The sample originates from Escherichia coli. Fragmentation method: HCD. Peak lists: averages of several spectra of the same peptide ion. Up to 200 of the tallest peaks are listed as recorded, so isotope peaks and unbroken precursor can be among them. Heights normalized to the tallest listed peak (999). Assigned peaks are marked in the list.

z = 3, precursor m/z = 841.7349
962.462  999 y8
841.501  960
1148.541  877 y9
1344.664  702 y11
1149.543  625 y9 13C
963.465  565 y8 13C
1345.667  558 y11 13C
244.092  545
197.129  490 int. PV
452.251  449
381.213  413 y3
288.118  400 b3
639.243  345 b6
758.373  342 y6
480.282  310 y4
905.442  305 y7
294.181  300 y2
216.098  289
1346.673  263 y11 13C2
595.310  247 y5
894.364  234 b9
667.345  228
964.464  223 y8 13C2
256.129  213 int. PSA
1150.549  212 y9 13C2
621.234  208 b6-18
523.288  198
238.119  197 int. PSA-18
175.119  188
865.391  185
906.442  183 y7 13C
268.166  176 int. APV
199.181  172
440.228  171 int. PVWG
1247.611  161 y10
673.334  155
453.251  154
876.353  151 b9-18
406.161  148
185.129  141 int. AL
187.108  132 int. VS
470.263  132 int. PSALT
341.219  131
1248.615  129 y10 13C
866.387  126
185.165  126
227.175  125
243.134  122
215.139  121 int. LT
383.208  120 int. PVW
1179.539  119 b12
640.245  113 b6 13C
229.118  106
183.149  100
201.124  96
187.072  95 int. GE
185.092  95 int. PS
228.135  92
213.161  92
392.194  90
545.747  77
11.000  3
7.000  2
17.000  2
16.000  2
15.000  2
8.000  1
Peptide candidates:
- TGEMGYPSALTAPVWGFYDVSFK 99%
Modifications: none
Formula: C119H167N25O34S
Intensity explained: 69%
Cleavages seen: 13 of 22
Source protein: 2-methylcitrate dehydratase (prpD, P77243)
Taxon: Escherichia coli